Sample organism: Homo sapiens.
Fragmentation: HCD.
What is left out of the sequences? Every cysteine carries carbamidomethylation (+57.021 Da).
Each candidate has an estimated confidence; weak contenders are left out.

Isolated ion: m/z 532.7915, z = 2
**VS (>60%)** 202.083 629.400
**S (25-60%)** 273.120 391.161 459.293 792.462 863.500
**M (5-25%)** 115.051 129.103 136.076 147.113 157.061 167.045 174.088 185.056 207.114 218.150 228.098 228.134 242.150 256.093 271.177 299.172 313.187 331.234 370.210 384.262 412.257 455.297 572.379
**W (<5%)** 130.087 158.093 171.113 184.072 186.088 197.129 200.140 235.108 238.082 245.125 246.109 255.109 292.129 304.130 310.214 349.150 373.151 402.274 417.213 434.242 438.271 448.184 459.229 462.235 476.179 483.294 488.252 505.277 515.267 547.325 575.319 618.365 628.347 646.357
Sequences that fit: {"SNAYGIGALAK": 0.99}
Monoisotopic mass: 1063.5662 Da | Precursor mass error: +2.1 ppm | Explained intensity: 75% | From protein: Protein FAM131B (FAM131B, Q86XD5) | Taxon: Homo sapiens | Order not fixed by the main ion series: S1-N2
Identified fragments: 147.113 -> y1 | 218.150 -> y2 | 331.234 -> y3 | 402.274 -> y4 | 459.293 -> y5 | 572.379 -> y6 | 629.400 -> y7 | 792.462 -> y8 | 863.500 -> y9 | 202.083 -> b2 | 273.120 -> b3 | 129.103 -> y1-H2O | 130.087 -> y1-NH3 | 200.140 -> y2-H2O | 384.262 -> y4-H2O | 184.072 -> b2-H2O | 185.056 -> b2-NH3 | 255.109 -> b3-H2O | 256.093 -> b3-NH3 | 476.179 -> b5-NH3 | 174.088 -> a2 | 245.125 -> a3 | 158.093 -> NA-CO internal | 171.113 -> GI internal | 186.088 -> NA internal | 207.114 -> AY-CO internal | 228.134 -> GIG internal | 235.108 -> AY internal | 242.150 -> IGA internal | 292.129 -> AYG internal | 299.172 -> GIGA internal | 313.187 -> GALA internal | 349.150 -> NAY internal | 136.076 -> imm(Y)